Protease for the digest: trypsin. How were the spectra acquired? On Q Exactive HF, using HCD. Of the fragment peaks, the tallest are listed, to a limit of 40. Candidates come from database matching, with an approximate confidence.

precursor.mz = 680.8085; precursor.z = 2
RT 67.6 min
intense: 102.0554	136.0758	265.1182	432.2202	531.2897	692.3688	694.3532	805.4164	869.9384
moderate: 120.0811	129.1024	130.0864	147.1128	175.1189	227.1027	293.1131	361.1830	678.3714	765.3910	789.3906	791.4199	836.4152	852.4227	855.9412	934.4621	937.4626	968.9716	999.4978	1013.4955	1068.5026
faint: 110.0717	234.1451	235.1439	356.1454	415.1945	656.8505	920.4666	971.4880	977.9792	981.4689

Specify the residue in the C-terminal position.
Lysine, K.

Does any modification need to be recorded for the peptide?
No, none.

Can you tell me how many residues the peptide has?
11 residues in total.

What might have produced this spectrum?
YEMTSDTWLSK, probability 99%

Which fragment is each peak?
y(1): 147.1128
y(2): 234.1451
y(7): 836.4152
y(8): 937.4626
y(9): 1068.5026
b(2): 293.1131
y(1)-H2O: 129.1024
y(1)-NH3: 130.0864
a(2): 265.1182
imm. E: 102.0554
imm. Y: 136.0758

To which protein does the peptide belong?
Inactive dipeptidyl peptidase 10 (Dpp10, Q6NXK7), residues 361 to 371.